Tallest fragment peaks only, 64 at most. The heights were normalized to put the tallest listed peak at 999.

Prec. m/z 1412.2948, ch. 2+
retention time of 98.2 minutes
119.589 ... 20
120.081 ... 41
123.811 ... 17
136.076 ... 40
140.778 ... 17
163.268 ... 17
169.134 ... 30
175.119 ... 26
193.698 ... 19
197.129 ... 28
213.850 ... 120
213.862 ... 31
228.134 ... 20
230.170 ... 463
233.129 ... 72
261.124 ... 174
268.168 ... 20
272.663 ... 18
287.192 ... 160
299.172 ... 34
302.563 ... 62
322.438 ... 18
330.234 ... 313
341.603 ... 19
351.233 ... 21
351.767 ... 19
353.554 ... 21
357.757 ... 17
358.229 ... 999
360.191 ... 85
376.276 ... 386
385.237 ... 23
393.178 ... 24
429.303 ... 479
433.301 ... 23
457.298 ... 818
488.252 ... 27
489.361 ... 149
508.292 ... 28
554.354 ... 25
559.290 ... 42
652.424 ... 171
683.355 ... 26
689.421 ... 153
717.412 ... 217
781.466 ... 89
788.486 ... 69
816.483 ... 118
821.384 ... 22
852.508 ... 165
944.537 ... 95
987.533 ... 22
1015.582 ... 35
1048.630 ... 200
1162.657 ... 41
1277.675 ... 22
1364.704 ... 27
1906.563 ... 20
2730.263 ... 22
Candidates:
1. [TMT6plex]-GAVPYVQAFDSLLANPVAEYLK[TMT6plex], probability 99%
Formula: C127[13C]8H209N27[15N]2O36
Bond coverage: 17 of 21
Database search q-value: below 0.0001
Source protein: Adenylyl cyclase-associated protein 1 (Cap1, P40124)
Position in protein: 38-59
Species: Mus musculus
Peak labels: 376.276 -> y1, 489.361 -> y2, 652.424 -> y3, 781.466 -> y4, 852.508 -> y5, 1048.630 -> y7, 287.192 -> b1, 358.229 -> b2, 457.298 -> b3, 554.354 -> b4, 717.412 -> b5, 816.483 -> b6, 944.537 -> b7, 1015.582 -> b8, 1162.657 -> b9, 1277.675 -> b10, 1364.704 -> b11, 330.234 -> a2, 429.303 -> a3, 689.421 -> a5, 788.486 -> a6, 169.134 -> int. VP-CO, 197.129 -> int. VP, 228.134 -> int. VQ, 233.129 -> int. PY-CO, 261.124 -> int. PY, 268.168 -> int. AVP, 299.172 -> int. VQA, 360.191 -> int. VPY, 488.252 -> int. PYVQ, 559.290 -> int. PYVQA, 120.081 -> imm. F, 136.076 -> imm. Y, 230.170 -> tag ion

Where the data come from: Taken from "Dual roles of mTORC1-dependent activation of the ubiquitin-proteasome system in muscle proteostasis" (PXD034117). Sample: Mus musculus. Sample details: material: skeletal muscle. The digest was prepared with trypsin. Measurements were performed with Q Exactive HF as the instrument.